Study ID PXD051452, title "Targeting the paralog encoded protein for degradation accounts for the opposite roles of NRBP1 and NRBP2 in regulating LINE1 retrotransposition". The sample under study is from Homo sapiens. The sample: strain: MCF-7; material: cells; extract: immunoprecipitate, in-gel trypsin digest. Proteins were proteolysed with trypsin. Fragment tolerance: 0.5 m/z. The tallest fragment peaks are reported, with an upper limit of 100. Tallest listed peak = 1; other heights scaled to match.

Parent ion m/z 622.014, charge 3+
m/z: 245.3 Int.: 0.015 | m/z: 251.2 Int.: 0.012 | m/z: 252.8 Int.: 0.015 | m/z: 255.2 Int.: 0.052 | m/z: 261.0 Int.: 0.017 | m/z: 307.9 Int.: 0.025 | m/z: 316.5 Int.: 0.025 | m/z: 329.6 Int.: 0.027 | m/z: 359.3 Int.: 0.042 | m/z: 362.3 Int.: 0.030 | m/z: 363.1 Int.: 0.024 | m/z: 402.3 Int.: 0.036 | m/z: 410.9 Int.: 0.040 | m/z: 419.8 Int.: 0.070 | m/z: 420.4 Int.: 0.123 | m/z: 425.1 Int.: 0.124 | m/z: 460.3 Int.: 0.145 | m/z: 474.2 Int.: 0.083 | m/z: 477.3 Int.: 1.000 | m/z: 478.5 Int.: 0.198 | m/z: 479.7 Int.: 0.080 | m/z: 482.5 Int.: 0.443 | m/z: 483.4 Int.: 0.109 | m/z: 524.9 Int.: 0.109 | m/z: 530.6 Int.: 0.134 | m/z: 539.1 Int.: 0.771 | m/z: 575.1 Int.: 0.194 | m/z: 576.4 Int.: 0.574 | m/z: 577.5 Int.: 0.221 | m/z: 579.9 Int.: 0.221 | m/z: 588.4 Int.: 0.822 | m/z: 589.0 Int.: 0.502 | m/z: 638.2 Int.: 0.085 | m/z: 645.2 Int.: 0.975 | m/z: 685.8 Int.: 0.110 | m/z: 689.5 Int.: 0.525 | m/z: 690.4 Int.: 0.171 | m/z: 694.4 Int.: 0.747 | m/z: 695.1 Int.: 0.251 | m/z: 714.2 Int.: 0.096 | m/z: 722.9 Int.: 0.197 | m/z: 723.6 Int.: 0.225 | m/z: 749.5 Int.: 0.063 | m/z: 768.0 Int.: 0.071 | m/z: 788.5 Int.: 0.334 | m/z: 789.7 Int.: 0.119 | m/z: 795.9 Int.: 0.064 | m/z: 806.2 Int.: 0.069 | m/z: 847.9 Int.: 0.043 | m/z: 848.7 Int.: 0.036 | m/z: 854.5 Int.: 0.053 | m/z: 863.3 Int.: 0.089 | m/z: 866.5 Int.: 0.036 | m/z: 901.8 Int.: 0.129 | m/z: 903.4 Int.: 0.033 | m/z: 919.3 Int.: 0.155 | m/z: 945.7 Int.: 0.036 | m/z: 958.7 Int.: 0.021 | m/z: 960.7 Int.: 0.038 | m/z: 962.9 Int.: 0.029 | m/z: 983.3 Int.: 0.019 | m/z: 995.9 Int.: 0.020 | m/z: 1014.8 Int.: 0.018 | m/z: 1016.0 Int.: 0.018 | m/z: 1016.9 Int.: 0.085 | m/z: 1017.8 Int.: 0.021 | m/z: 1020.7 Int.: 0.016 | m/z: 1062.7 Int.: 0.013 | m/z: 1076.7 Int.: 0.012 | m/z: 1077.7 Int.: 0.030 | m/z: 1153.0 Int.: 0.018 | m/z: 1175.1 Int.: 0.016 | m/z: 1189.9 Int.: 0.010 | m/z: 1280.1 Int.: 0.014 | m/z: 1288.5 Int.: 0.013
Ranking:
1) (+26.02)-LDKSQIHDIVLVGGSTR (confidence 80%)
2) something unlisted (confidence 20%)
Explained peaks:
m/z 255.2: b2+
m/z 402.3: y4-H2O+
m/z 420.4: y4+
m/z 425.1: b7++
m/z 477.3: y5+
m/z 478.5: y5+ 13C
m/z 482.5: b8++
m/z 530.6: b15+++ or b9-NH3++
m/z 539.1: b9++
m/z 576.4: y6+
m/z 588.4: b10++
m/z 645.2: b11++
m/z 685.8: b12-H2O++
m/z 689.5: y7+
m/z 690.4: y7+ 13C
m/z 694.4: b12++
m/z 714.2: b13-H2O++
m/z 722.9: b13++
m/z 788.5: y8+
m/z 789.7: y8+ 13C
m/z 863.3: y16++
m/z 901.8: y9+
m/z 945.7: b8-H2O+
m/z 1016.9: y10+
m/z 1017.8: y10+ 13C
m/z 1076.7: b9+